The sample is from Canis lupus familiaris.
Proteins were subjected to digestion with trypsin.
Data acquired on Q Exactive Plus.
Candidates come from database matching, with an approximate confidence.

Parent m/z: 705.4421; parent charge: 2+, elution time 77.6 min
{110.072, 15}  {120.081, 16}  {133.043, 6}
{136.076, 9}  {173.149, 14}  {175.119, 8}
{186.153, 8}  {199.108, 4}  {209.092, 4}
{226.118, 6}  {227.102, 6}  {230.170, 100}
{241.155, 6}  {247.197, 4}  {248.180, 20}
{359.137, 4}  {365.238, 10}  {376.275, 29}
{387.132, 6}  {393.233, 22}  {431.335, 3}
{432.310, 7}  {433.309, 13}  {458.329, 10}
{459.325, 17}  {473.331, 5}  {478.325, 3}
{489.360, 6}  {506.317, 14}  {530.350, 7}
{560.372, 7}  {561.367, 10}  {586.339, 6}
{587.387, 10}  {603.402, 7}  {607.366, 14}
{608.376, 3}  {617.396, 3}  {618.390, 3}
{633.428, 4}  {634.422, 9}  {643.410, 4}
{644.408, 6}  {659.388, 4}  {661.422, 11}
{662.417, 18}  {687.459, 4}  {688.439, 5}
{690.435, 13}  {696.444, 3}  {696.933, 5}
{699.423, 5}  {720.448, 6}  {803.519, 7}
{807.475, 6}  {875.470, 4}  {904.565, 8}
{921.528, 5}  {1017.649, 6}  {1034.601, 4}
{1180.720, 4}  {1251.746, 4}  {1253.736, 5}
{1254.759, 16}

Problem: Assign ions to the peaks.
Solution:
376.275: y1 +K[TMT6plex]
489.360: y2 +I
603.402: y3 +N
690.435: y4 +S
803.519: y5 +I
904.565: y6 +T
1017.649: y7 +L
393.233: b1 +[TMT6plex]-Y
506.317: b2 +L
607.366: b3 +T
720.448: b4 +I
807.475: b5 +S
921.528: b6 +N
1034.601: b7 +I
365.238: a1
478.325: a2
696.933: parent-NH3^2
136.076: Y immonium
230.170: tag ion

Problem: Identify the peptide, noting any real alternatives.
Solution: [TMT6plex]-YLTISNIK[TMT6plex], high, 99%

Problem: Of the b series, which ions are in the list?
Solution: b1, b2, b3, b4, b5, b6 and b7.

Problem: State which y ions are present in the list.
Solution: y1, y2, y3, y4, y5, y6 and y7.